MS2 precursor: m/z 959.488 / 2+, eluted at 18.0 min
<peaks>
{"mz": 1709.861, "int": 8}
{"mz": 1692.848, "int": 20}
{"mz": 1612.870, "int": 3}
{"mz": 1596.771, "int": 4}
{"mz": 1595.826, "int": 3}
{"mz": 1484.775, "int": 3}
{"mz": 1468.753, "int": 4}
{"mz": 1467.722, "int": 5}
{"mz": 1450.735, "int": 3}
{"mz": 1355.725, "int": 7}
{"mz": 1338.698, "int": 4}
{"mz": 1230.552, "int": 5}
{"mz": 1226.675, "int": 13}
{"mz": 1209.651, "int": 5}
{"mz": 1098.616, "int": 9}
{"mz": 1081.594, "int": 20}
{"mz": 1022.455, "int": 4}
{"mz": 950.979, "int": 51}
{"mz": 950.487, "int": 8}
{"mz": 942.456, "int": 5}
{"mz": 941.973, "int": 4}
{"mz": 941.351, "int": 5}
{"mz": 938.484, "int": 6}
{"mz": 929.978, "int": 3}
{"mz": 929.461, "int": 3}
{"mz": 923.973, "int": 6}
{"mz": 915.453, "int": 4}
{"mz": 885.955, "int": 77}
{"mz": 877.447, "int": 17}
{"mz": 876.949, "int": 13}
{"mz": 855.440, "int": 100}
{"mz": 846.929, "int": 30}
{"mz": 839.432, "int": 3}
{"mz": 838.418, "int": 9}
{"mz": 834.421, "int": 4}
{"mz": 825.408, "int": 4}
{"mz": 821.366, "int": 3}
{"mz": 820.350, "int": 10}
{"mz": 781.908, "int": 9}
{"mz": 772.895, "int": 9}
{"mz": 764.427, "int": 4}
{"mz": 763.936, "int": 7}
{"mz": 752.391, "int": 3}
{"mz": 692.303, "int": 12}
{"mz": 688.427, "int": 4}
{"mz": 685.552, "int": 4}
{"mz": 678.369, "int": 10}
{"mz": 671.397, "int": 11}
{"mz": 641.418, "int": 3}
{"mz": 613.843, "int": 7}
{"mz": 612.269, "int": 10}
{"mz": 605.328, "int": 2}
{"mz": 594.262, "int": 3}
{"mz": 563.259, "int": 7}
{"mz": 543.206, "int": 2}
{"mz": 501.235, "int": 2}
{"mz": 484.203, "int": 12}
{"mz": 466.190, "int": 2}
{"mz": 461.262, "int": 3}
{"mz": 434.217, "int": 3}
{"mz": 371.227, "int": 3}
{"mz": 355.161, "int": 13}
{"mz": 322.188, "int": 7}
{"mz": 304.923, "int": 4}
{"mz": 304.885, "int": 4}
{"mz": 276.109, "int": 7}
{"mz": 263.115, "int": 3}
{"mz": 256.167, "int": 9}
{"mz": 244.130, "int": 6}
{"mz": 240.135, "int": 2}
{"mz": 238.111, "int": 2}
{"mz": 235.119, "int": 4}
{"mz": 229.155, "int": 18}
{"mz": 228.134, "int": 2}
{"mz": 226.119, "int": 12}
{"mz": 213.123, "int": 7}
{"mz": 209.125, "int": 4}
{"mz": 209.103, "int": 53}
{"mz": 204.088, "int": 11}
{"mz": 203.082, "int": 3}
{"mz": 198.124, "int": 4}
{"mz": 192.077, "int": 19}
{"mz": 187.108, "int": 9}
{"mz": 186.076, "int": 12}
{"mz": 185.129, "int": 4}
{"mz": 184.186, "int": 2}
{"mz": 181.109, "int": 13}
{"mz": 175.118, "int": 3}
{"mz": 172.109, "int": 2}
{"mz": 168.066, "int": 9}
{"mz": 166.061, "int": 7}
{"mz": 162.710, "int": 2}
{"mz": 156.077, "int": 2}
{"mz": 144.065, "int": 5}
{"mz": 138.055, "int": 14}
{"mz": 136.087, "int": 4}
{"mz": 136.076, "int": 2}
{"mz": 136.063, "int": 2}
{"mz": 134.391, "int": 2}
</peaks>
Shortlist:
1) AHPQEEQPQGQPIRRF, 0.99
Formula: C83H128N28O25
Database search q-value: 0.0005
Source protein: Uncharacterized protein (HERILL_LOCUS5467, A0A7R8ULW8)
Residues: 111-126
Observed mass: 1916.961 Da
Order taken from the database: P3-Q4, P8-Q11, P12-R14
Interpreted peaks: [(181.109, "a_2"), (198.124, "internal PQ-CO"), (209.103, "b_2"), (226.119, "internal PQ"), (235.119, "internal HP"), (322.188, "y_2"), (355.161, "internal PQE"), (434.217, "b_4"), (461.262, "y_3-NH3"), (484.203, "internal PQEE"), (563.259, "b_5"), (605.328, "y_10-NH3²⁺"), (613.843, "y_10²⁺"), (671.397, "y_5-NH3"), (678.369, "y_11²⁺"), (688.427, "y_5"), (692.303, "b_6"), (820.350, "b_7"), (846.929, "y_14-NH3²⁺"), (855.440, "y_14²⁺"), (876.949, "b_15²⁺"), (877.447, "b_15²⁺ iso1"), (915.453, "y_15-NH3²⁺"), (923.973, "y_15²⁺"), (950.487, "precursor-H2O²⁺"), (950.979, "precursor-NH3²⁺"), (1081.594, "y_9-NH3"), (1098.616, "y_9"), (1209.651, "y_10-NH3"), (1226.675, "y_10"), (1230.552, "b_11"), (1338.698, "y_11-NH3"), (1355.725, "y_11"), (1467.722, "y_12-NH3"), (1484.775, "y_12"), (1596.771, "b_14"), (1692.848, "y_14-NH3"), (1709.861, "y_14")]

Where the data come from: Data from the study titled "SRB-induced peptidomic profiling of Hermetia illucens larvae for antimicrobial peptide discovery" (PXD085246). Sample source (organism): Hermetia illucens. Recorded for this sample: material: whole larvae; time: fifth-instar larvae, 24 h after challenge; treatment: untreated control; extract: 8 M urea lysate, ultrafiltration filtrate (peptides). No protease was used to prepare these peptides. Setup: Q Exactive HF-X, HCD.